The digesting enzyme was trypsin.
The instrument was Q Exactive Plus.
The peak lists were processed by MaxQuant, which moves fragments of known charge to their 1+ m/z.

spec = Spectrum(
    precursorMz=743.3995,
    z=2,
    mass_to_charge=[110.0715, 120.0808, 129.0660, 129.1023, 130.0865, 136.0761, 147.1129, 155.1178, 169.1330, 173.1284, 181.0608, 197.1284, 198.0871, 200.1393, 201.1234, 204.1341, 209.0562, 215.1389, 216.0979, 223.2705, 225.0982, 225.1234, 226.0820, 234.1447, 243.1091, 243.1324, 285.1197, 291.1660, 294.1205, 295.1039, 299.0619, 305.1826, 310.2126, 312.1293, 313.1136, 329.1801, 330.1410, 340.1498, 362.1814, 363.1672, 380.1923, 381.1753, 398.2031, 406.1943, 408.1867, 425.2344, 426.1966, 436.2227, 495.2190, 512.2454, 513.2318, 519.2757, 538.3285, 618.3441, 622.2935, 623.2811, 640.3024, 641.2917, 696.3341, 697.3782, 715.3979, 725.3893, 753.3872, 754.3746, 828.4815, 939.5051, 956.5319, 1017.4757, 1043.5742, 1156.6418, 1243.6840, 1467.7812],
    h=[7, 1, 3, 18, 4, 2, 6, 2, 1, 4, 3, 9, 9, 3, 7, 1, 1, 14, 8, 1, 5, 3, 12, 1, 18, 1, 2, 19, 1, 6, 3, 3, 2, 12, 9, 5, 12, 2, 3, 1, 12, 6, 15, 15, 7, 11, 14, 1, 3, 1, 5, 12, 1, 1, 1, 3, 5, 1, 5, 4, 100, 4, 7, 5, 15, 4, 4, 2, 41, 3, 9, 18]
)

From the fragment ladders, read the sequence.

With a charge of 2+, the precursor at m/z 743.3995 amounts to 1484.784 Da as a neutral molecule.

The y ladder begins at 19.018 (water plus a proton) and is read from the C-terminus:
y1 147.1129: +128.0951 = K
y2 234.1447: +87.0318 = S
y3 291.1660: +57.0213 = G
y4 406.1943: +115.0283 = D
y5 519.2757: +113.0814 = L/I
y6 618.3441: +99.0684 = V
y7 715.3979: +97.0538 = P
y8 828.4815: +113.0836 = L/I
y9 956.5319: +128.0504 = Q
y10 1043.5742: +87.0423 = S
y12 1243.6840: +200.1098 = a gap, perhaps L/I + S, or T + V
Last y ion to whole peptide (MH+): 242.11 = a gap, perhaps E + L/I, or N + Q

The b series goes from the N-terminus, and its starting value is a proton (1.007):
b2 243.1091: +242.1018 = a gap, perhaps N + Q
b3 330.1410: +87.0319 = S

Joining the ladders at b 330.1410 and y 1043.5742: 113.08 = L/I

Together the steps give <gap 242.1018>SLSQLPVLDGSK, with each open stretch written as its mass. Read L as L or I.

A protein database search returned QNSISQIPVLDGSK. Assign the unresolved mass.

The gap of 242.1018 is QN, calculated 242.102.
The whole peptide comes to 1484.783 Da, against 1484.784 measured.

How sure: very high
Ion assignments: 147.1129: y1; 234.1447: y2; 291.1660: y3; 406.1943: y4; 519.2757: y5; 618.3441: y6; 715.3979: y7; 828.4815: y8; 956.5319: y9; 1043.5742: y10; 1243.6840: y12; 243.1091: b2; 330.1410: b3; 129.1023: y1-H2O; 130.0865: y1-NH3; 697.3782: y7-H2O; 939.5051: y9-NH3; 225.0982: b2-H2O; 226.0820: b2-NH3; 312.1293: b3-H2O; 313.1136: b3-NH3; 426.1966: b4-NH3; 512.2454: b5-H2O; 513.2318: b5-NH3; 640.3024: b6-H2O; 641.2917: b6-NH3; 753.3872: b7-H2O; 754.3746: b7-NH3; 169.1330: int(PV-CO); 173.1284: int(SI-CO); 197.1284: int(PV); 198.0871: int(SQ-H2O); 201.1234: int(SI); 216.0979: int(SQ); 310.2126: int(IPV); 329.1801: int(ISQ)